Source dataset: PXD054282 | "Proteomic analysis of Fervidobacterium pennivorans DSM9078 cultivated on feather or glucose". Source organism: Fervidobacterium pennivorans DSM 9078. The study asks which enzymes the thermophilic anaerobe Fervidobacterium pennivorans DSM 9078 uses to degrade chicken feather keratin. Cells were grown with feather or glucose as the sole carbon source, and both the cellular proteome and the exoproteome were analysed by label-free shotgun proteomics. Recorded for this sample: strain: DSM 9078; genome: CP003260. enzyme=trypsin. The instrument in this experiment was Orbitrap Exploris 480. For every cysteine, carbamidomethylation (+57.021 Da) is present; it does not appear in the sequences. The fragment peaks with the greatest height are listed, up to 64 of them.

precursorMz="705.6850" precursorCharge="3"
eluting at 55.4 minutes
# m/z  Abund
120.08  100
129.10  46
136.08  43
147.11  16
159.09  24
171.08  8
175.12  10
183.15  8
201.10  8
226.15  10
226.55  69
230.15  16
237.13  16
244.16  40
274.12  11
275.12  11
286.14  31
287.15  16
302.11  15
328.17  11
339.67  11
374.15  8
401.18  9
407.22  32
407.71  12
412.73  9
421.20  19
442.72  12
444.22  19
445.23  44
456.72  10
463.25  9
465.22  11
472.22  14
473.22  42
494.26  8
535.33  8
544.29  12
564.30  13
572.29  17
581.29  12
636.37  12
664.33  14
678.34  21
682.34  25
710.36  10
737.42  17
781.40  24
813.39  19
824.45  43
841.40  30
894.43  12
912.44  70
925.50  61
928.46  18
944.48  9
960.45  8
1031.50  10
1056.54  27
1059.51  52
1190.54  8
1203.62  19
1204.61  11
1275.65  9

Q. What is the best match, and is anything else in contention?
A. MPVHVNYAFMTSTTKYPK
Probability: 0.99

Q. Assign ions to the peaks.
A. 120.08 F immonium, 912.44 b_8, 925.50 y_8, 1059.51 b_9, 129.10 y_1-H2O, 824.45 y_7, 136.08 Y immonium, 244.16 y_2, 841.40 b_7, 1056.54 y_9, 678.34 b_6, 421.20 b_7++, 1203.62 y_10, 737.42 y_6, 147.11 y_1, 230.15 int TK, 237.13 int VH, 564.30 b_5, 894.43 y_15++, 636.37 y_5, 465.22 b_4, 339.67 b_6++, 328.17 b_3, 456.72 b_8++, 226.15 y_2-H2O, 710.36 y_12-H2O++, 412.73 y_7++, 463.25 y_8++, 535.33 y_4, 1190.54 b_10, 201.10 a_2, 494.26 int TTKY

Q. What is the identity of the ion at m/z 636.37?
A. The peak at m/z 636.37 is the ion y_5, which here means the last 5 residues (TKYPK), charge 1+.

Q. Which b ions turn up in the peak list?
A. b3, b4, b5, b6, b7, b8, b9 and b10.

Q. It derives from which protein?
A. ABC-type sugar transport system, periplasmic component (Ferpe_0452, H9UAP9), residues 299 to 316.